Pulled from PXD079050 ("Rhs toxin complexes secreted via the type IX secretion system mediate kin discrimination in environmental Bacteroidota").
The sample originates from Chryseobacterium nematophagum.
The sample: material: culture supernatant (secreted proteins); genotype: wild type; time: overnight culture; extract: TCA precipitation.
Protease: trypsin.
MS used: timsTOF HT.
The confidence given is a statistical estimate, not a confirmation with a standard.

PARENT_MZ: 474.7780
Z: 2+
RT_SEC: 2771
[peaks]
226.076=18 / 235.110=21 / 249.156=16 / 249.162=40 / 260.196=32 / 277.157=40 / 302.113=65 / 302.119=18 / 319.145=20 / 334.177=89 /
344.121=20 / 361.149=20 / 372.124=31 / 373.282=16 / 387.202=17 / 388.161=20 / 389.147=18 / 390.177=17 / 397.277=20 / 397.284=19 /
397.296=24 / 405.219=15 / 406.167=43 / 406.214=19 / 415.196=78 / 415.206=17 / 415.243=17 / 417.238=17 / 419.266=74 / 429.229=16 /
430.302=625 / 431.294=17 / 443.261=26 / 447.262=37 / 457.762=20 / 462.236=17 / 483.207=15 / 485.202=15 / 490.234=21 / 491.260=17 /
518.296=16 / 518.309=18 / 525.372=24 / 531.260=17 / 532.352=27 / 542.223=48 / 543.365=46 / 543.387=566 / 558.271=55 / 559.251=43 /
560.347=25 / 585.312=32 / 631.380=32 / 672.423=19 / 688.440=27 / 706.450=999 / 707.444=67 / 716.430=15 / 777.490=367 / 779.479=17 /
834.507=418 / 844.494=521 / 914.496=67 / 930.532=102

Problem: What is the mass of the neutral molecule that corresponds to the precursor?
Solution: 947.541 Da, which is the difference m/z − 1.00728 multiplied by 2.

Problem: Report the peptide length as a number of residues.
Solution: Length: 9 residues.

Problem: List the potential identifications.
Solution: NGAYIGILK
Certainty: 0.99
Alternatives: n/a

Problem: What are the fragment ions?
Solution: 260.196 = y2 | 373.282 = y3 | 430.302 = y4 | 543.387 = y5 | 706.450 = y6 | 777.490 = y7 | 834.507 = y8 | 406.167 = b4 | 388.161 = b4-H2O | 389.147 = b4-NH3 | 558.271 = b6-H2O | 559.251 = b6-NH3 | 235.110 = int. AY | 249.162 = int. YI-CO | 277.157 = int. YI | 334.177 = int. YIG | 397.284 = int. IGIL | 447.262 = int. YIGI

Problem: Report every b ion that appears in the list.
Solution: b4.

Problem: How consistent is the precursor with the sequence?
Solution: The computed m/z is 474.7793; the error is therefore -2.7 ppm.